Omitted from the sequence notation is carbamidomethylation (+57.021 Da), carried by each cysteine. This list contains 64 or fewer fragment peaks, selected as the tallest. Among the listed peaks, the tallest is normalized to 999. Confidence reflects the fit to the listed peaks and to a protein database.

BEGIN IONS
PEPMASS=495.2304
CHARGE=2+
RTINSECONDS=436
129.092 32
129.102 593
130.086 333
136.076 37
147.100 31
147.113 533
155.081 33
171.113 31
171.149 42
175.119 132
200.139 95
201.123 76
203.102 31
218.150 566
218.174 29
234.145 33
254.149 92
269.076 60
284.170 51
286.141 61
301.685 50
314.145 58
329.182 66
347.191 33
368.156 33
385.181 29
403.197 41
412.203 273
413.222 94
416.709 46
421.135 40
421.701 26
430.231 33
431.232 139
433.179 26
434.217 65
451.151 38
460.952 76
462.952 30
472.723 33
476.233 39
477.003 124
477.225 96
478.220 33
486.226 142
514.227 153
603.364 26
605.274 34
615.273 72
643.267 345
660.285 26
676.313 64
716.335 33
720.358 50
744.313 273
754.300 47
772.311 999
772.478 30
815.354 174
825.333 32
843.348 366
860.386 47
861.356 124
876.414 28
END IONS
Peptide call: [Formyl]-ERAEEEAK [strong, 85%]
Modifications: formylation on the N-terminus | Monoisotopic mass: 988.4462 Da | Precursor mass error: +0.1 ppm | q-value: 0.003 | Measured neutral mass: 988.446 Da
Matched peaks: {"129.10": "y_1-H2O", "130.09": "y_1-NH3", "147.11": "y_1", "200.14": "y_2-H2O", "201.12": "y_2-NH3", "218.15": "y_2", "314.15": "b_2", "329.18": "y_3-H2O", "347.19": "y_3", "368.16": "b_3-NH3", "385.18": "b_3", "416.71": "y_7++", "476.23": "y_4", "486.23": "parent-H2O++", "514.23": "b_4", "605.27": "y_5", "615.27": "a_5", "643.27": "b_5", "676.31": "y_6", "744.31": "a_6", "754.30": "b_6-H2O", "772.31": "b_6", "815.35": "a_7", "825.33": "b_7-H2O", "843.35": "b_7"}

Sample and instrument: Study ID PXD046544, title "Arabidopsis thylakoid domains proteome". The sample material stems from Arabidopsis thaliana. Sample conditions: strain: Col-0; genotype: wild type; material: thylakoid grana fraction. The digest was prepared with trypsin. How were the spectra acquired? On Q Exactive, using HCD.